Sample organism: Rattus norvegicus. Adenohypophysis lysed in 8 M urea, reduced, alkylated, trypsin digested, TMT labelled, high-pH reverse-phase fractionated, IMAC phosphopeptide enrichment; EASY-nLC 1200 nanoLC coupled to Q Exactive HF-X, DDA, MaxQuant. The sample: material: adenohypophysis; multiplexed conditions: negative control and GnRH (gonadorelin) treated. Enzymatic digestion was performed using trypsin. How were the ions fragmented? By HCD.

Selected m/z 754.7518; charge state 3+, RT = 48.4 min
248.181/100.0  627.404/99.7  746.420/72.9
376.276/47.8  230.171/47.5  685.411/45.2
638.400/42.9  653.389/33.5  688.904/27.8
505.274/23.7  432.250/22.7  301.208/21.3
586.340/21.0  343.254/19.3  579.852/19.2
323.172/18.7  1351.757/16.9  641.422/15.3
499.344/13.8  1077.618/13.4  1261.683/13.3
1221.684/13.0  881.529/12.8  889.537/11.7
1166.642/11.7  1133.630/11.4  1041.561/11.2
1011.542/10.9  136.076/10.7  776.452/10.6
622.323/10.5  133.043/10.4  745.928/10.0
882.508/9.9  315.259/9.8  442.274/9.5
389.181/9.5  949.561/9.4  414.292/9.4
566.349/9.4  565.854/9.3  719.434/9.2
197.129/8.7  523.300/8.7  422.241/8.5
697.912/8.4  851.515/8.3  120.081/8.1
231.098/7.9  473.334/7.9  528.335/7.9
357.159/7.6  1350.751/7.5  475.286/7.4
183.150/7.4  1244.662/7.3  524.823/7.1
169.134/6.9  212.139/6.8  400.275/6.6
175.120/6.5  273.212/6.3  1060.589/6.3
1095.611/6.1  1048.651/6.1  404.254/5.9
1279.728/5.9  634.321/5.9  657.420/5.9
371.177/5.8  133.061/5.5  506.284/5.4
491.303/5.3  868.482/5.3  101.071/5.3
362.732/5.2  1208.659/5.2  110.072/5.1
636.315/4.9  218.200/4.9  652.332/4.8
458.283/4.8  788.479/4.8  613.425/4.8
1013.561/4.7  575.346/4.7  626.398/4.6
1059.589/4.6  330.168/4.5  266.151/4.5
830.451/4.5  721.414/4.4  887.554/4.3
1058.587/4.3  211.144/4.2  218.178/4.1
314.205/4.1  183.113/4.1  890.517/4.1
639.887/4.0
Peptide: (+229.16)-DIQVPVC(+57.02)PLC(+57.02)NVPVPVAR (0.98)
Molecular formula: C97[13C]4H169N26[15N]O27S2
Theoretical neutral mass: 2261.2227 Da
Precursor error: +4.8 ppm
Explained intensity: 20%
Cleavages seen: 10 of 17
Protein: AN1-type zinc finger protein 2B (Zfand2b, Q4KLG9)
Organism: Rattus norvegicus
Precursor neutral mass: 2261.234 Da
Stretches of unproven order: D1-I2, P5-V6, P8-L9, N11-V12, P13-V14, P15-A17
Annotated peaks:
- 101.07: Q immonium
- 133.04: C(cam) immonium
- 175.12: y1
- 230.17: intact tag
- 442.27: y4
- 458.28: b2
- 586.34: b3
- 638.40: y6
- 657.42: a4
- 685.41: b4
- 830.45: y15-NH3++
- 851.52: y8
- 881.53: b6
- 1011.54: y9
- 1041.56: b7
- 1221.68: y11